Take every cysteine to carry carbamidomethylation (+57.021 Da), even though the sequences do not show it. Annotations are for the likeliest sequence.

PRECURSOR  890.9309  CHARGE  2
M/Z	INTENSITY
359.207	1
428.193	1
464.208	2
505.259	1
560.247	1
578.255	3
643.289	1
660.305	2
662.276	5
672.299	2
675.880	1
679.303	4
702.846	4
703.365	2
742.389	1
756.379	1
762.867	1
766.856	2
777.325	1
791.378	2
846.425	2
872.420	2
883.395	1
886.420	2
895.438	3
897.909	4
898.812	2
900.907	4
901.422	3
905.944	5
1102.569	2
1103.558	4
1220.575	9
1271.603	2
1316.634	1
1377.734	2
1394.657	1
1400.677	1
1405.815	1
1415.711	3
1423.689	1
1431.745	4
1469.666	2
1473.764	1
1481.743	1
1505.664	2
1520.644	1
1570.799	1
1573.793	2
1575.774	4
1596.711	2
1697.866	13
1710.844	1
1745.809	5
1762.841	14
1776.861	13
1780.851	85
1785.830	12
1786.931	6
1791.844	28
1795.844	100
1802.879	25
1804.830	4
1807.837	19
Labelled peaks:
y9+ 1102.569
y13++ 791.378
b4+ 464.208
b5+ 578.255
b6+ 679.303
y12-H2O+ 1400.677
b5-H2O+ 560.247
b6-NH3+ 662.276
p+ 1780.851
Call: QAYTNTPM(ox)VDNELLR
Assignment confidence: 90%
PTMs: oxidation on M8
Calculated mass: 1779.8461 Da
Mass error: +0.6 ppm
Share of listed intensity explained: 24%
Cleavages seen: 4 of 14
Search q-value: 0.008
Protein match: Zinc finger CCCH domain-containing protein 13 (Zc3h13, E9Q784)
Protein positions: 1678-1692
Species: Mus musculus
Neutral mass: 1779.847 Da

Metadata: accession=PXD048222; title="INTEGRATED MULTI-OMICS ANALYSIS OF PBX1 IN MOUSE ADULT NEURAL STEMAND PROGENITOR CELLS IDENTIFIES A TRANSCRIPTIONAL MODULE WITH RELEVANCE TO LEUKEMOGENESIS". Biological source: Mus musculus. Digest: trypsin. These spectra were measured on timsTOF Pro 2. Fragments with a clear isotope pattern were recalculated as singly charged ions.